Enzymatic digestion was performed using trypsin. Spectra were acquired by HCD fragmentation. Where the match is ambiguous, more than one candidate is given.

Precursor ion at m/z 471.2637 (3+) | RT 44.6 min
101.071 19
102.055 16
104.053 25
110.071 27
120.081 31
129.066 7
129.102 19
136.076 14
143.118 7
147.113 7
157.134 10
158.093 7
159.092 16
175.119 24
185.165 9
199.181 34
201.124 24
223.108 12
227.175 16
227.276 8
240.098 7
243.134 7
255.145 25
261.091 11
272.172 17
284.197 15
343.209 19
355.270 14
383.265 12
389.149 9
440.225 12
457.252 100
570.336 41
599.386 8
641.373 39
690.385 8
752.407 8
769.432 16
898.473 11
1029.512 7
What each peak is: 175.12 = y1 +R, 272.17 = y2 +P, 343.21 = y3 +A, 457.25 = y4 +N, 570.34 = y5 +I, 641.37 = y6 +A, 769.43 = y7 +Q, 898.47 = y8 +E, 1029.51 = y9 +M, 227.18 = b2 +IL, 284.20 = b3 +G, 383.27 = b4 +V, 158.09 = y1-NH3, 255.15 = y2-NH3, 440.23 = y4-NH3, 752.41 = y7-NH3, 199.18 = a2, 355.27 = a4, 261.09 = int. ME, 389.15 = int. MEQ, 101.07 = Q immonium, 102.06 = E immonium, 104.05 = M immonium
Peptide call: ILGVMEQAINAPR
Assignment confidence: near certain
Close rivals: n/a
Elemental formula: C61H106N18O18S
Theoretical neutral mass: 1410.7653 Da
Error: +2.8 ppm
Bonds covered: 11 of 12
Specificity: one end was not made by the enzyme
Residues the ladder does not order: none